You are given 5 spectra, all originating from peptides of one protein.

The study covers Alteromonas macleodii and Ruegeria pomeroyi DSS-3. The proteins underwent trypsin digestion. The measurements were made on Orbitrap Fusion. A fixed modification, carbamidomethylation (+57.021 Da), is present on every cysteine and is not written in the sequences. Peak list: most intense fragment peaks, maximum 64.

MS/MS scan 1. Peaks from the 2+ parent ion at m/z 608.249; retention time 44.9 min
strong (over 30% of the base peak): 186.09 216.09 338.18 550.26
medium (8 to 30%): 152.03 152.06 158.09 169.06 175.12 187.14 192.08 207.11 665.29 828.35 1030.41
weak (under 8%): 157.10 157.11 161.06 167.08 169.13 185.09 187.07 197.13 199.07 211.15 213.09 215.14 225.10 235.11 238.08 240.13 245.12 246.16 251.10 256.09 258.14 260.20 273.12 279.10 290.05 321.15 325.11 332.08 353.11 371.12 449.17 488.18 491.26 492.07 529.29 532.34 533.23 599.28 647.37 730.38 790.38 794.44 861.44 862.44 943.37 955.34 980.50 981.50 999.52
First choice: GQSDYDPDYR [almost certain]
Explained peaks: 157.11 = y1-H2O; 158.09 = a2; 169.06 = b2-NH3; 175.12 = y1; 185.09 = DP-CO internal; 186.09 = b2; 213.09 = DP internal; 245.12 = a3; 251.10 = DY-CO internal; 256.09 = b3-NH3; 273.12 = b3; 279.10 = DY internal; 321.15 = y2-NH3; 338.18 = y2; 371.12 = b4-NH3; 533.23 = y4-NH3; 550.26 = y4; 665.29 = y5; 828.35 = y6; 1030.41 = y8
Probably mixed in: YAGEFDGTKVK [z=2] - 235.11 = b2; 532.34 = y5; 647.37 = y6; 794.44 = y7; 980.50 = y9

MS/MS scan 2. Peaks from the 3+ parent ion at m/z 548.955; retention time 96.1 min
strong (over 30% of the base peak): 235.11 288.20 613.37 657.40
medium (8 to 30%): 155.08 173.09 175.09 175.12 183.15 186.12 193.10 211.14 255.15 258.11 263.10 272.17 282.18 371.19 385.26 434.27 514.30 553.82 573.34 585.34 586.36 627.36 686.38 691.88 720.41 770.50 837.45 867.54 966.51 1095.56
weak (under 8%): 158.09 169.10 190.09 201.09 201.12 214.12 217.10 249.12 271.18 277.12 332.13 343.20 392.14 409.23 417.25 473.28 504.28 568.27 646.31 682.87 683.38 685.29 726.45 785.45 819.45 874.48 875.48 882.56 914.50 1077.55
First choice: DFEFLRPHVTDLR [almost certain]
Explained peaks: 158.09 = y1-NH3; 175.12 = y1; 201.12 = VT internal; 235.11 = a2; 249.12 = FE-CO internal; 263.10 = b2; 271.18 = y2-NH3; 277.12 = FE internal; 288.20 = y2; 392.14 = b3; 504.28 = y4; 553.82 = y9(2+); 585.34 = y5-H2O; 627.36 = y10(2+); 682.87 = y11-H2O(2+); 683.38 = y11-H2O(2+) isotope; 691.88 = y11(2+); 819.45 = y7-H2O; 837.45 = y7
Probably mixed in: ATSAAEMAEVTAEIPR [z=3] - 173.09 = b2; 272.17 = y2; 385.26 = y3; 514.30 = y4; 686.38 = y6; 785.45 = y7; 914.50 = y8

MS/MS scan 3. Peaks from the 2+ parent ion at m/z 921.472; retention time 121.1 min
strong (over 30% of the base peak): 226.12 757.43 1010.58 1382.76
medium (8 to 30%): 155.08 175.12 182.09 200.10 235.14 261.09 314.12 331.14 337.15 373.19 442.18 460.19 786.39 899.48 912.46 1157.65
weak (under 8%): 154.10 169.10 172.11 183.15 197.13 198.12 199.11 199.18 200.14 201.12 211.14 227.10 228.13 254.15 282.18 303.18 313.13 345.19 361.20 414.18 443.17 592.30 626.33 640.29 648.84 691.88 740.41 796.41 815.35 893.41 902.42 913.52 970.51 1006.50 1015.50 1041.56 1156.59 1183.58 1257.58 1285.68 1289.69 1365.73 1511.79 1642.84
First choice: QAMEPQFPGVPLSVWR [almost certain]
Explained peaks: 155.08 = PG internal; 172.11 = a2; 175.12 = y1; 182.09 = b2-H2O; 183.15 = PL-CO internal; 197.13 = VP internal; 198.12 = PQ-CO internal; 199.11 = EP-CO internal; 200.10 = b2; 201.12 = LS internal; 211.14 = PL internal; 226.12 = PQ internal; 227.10 = EP internal; 254.15 = PGV internal; 261.09 = ME internal; 313.13 = b3-H2O; 314.12 = b3-NH3; 331.14 = b3; 361.20 = y2; 373.19 = PQF internal; 442.18 = b4-H2O; 460.19 = b4; 626.33 = PQFPGV internal; 691.88 = y12(2+); 740.41 = y6-NH3; 757.43 = y6; 912.46 = precursor-H2O(2+); 913.52 = y8; 1010.58 = y9; 1157.65 = y10; 1365.73 = y12-NH3; 1382.76 = y12; 1511.79 = y13; 1642.84 = y14
Probably mixed in: LTELDSQDIPALAAAVDAAPEGEQVIK [z=3] - 899.48 = y8; 970.51 = y9; 1015.50 = b9; 1041.56 = y10; 1183.58 = b11

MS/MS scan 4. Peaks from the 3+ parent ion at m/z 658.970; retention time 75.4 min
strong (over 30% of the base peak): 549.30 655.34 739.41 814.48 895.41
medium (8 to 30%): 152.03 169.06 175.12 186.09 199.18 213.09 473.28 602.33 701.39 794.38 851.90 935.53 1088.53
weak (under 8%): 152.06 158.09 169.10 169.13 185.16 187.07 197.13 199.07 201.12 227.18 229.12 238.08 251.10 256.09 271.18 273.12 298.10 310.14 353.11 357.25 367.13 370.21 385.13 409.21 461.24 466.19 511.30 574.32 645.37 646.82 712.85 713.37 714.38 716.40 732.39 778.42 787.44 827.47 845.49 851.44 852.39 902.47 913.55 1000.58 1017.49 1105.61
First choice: GQSDYDPDYRNYNVLR [almost certain]
Explained peaks: 158.09 = a2; 169.06 = b2-NH3; 175.12 = y1; 186.09 = b2; 213.09 = DP internal; 256.09 = b3-NH3; 271.18 = y2-NH3; 273.12 = b3; 549.30 = y8(2+); 646.82 = y10-NH3(2+); 655.34 = y10(2+); 712.85 = y11(2+); 778.42 = y6; 794.38 = y12(2+); 851.90 = y13(2+); 895.41 = y14(2+)
Probably mixed in: LIADDAAALSGAAR [z=2] - 227.18 = b2; 645.37 = y7; 716.40 = y8; 787.44 = y9; 902.47 = y10; 1017.49 = y11; 1088.53 = y12

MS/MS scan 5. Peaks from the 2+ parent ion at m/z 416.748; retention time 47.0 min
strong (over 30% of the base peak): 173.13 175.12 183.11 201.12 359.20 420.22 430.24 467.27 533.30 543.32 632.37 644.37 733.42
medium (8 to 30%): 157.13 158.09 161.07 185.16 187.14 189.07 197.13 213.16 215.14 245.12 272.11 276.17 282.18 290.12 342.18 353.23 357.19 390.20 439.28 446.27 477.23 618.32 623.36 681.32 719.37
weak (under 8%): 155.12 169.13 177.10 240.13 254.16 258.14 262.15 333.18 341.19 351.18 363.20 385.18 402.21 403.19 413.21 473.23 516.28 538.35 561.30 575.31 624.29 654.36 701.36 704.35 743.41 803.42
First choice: VTVLGTSR [almost certain]
Explained peaks: 158.09 = y1-NH3; 173.13 = a2; 175.12 = y1; 183.11 = b2-H2O; 201.12 = b2; 245.12 = y2-NH3; 262.15 = y2; 282.18 = b3-H2O; 363.20 = y3; 402.21 = y4-H2O; 420.22 = y4; 516.28 = y5-NH3; 533.30 = y5; 632.37 = y6; 733.42 = y7

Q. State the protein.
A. Hydrolase, alpha/beta fold family (SPOA0436, Q5LKE5, Ruegeria pomeroyi).

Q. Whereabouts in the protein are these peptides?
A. DFEFLRPHVTDLR (35-47), GQSDYDPDYR (57-66), GQSDYDPDYRNYNVLR (57-72), VTVLGTSR (89-96), QAMEPQFPGVPLSVWR (154-169).

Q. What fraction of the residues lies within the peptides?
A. Covered: 53 of 275 residues = 19%.